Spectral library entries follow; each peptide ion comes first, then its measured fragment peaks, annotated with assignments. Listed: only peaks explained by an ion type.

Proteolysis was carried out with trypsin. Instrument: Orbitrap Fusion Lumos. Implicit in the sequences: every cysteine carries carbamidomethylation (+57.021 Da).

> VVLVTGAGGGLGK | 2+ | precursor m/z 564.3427
129.102/268 (y1-H2O)
147.113/142 (y1)
171.149/559 (a2)
199.144/702 (b2)
285.156/214 (int. GGGL)
312.229/365 (b3)
374.240/124 (y4)
488.283/173 (y6)
559.321/112 (y7)
616.342/354 (y8)
717.389/999 (y9)
816.457/473 (y10)
929.542/560 (y11)
Estimated probability: 99%

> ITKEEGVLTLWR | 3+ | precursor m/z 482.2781
175.118/487 (y1)
187.143/295 (a2)
215.138/140 (b2)
361.198/354 (y2)
474.280/464 (y3)
575.330/999 (y4)
658.342/136 (b6)
670.392/148 (y5-H2O)
688.414/508 (y5)
757.409/198 (b7)
Estimated probability: 99%

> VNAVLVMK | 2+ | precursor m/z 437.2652
129.102/999 (y1-H2O)
130.086/328 (y1-NH3)
147.113/716 (y1)
197.092/242 (b2-NH3)
214.119/544 (b2)
278.154/771 (y2)
284.198/433 (int. AVL)
285.157/540 (b3)
377.223/444 (y3)
398.242/430 (int. NAVL)
490.308/613 (y4)
589.374/211 (y5)
660.414/473 (y6)
774.459/502 (y7)
Estimated probability: 99%

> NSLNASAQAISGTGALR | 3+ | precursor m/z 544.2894
173.128/89 (int. SL-CO)
175.118/190 (y1)
183.112/104 (int. SL-H2O)
200.102/84 (int. AQ)
201.123/132 (int. SL)
202.082/82 (b2)
228.134/160 (int. LN)
416.262/98 (y4)
429.208/82 (b4)
574.331/366 (y6)
643.354/105 (y7-H2O)
661.362/999 (y7)
774.445/225 (y8)
840.389/81 (b9-NH3)
845.482/160 (y9)
857.411/111 (b9)
Estimated probability: 99%

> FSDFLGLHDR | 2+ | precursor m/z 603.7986
110.071/77 (imm H)
120.081/792 (imm F)
175.119/366 (y1)
207.113/189 (a2)
235.108/181 (b2)
332.125/164 (b3-H2O)
350.136/373 (b3)
427.206/162 (y3)
429.236/74 (y7++)
530.265/82 (y9++)
540.291/108 (y4)
597.312/999 (y5)
710.395/484 (y6)
857.463/329 (y7)
972.490/401 (y8)
1059.521/294 (y9)
Estimated probability: 99%